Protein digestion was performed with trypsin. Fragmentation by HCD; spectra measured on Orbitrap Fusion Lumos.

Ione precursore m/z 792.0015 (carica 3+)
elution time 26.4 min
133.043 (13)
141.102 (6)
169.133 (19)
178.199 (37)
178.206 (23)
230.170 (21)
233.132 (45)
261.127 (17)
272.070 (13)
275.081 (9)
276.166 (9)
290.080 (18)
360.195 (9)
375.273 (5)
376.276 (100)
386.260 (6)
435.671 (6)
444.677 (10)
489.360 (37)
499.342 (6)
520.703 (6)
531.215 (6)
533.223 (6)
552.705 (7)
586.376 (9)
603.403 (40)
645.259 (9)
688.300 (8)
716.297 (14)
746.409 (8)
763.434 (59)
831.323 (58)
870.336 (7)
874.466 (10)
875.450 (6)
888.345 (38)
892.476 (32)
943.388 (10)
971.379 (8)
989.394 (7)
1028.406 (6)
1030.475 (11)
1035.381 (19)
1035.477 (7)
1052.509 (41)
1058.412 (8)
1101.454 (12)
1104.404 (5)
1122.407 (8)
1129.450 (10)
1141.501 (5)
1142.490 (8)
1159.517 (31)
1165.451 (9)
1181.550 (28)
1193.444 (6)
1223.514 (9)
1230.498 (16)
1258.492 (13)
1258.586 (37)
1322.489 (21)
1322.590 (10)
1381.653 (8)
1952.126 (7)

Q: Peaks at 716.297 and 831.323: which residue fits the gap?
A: Observed 115.026, residue mass 115.027, matched to aspartate (D).

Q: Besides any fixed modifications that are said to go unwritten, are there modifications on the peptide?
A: Yes. Modification(s): oxidation on M11, carbamidomethylation on C15, carbamidomethylation on C17 and a TMT 6/10/11-plex tag on K20.

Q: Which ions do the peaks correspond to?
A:
376.276  y1 +K(tmt)
489.360  y2 +I
603.403  y3 +N
763.434  y4 +C(cam)
892.476  y5 +E
1052.509  y6 +C(cam)
1181.550  y7 +E
531.215  b5
645.259  b7 +GG
716.297  b8 +A
831.323  b9 +D
888.345  b10 +G
444.677  b10++
1035.381  b11 +M(ox)
1122.407  b12 +S
1193.444  b13 +A
1322.489  b14 +E
586.376  y3-NH3
746.409  y4-NH3
874.466  y5-H2O
875.450  y5-NH3
1035.477  y6-NH3
1322.590  y9-NH3
870.336  b10-H2O
435.671  b10-H2O++
971.379  b11-CH4SO
1058.412  b12-CH4SO
1104.404  b12-H2O
552.705  b12-H2O++
1129.450  b13-CH4SO
1258.492  b14-CH4SO
688.300  a8
1165.451  a13
272.070  int. EC(cam)-H2O
275.081  int. C(cam)N
290.080  int. EC(cam)
133.043  C(cam) immonium
230.170  intact tag

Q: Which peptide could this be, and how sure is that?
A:
  GSDRDGGADGM(ox)SAEC(cam)EC(cam)NIK(tmt): high

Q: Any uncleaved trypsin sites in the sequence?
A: The number of missed sites is 1: after R4.

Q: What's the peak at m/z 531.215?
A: m/z 531.215 is labelled b5, which refers to the first 5 residues (GSDRD), charge 1+.